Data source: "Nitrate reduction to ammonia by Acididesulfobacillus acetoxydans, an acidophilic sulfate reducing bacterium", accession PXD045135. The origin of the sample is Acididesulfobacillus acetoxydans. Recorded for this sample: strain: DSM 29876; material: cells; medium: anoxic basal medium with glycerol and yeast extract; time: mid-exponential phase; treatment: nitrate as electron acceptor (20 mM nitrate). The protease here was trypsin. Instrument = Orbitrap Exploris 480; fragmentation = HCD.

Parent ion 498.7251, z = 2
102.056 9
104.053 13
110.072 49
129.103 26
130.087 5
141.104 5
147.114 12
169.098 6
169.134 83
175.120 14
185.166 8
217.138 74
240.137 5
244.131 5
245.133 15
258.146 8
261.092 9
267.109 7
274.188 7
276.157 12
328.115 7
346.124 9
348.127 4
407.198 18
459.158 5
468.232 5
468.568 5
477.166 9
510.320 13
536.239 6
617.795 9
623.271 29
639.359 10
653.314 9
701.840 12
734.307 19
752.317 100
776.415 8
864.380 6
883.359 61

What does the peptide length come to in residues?
A total of 8 residues.

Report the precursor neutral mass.
In daltons, 995.436, from (m/z − 1.00728) × 2.

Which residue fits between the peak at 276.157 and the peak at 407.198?
The difference is 131.041, which corresponds to methionine (M), residue mass 131.040.

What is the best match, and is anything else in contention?
* LMESEMEK | 99%

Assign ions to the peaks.
102.056 = imm(E); 104.053 = imm(M); 129.103 = y1-H2O; 130.087 = y1-NH3; 147.114 = y1; 217.138 = a2; 245.133 = b2; 258.146 = y2-H2O; 261.092 = int. ME; 276.157 = y2; 328.115 = int. ESE-H2O; 346.124 = int. ESE; 348.127 = int. MES; 407.198 = y3; 477.166 = int. MESE; 536.239 = y4; 623.271 = y5; 734.307 = y6-H2O; 752.317 = y6; 883.359 = y7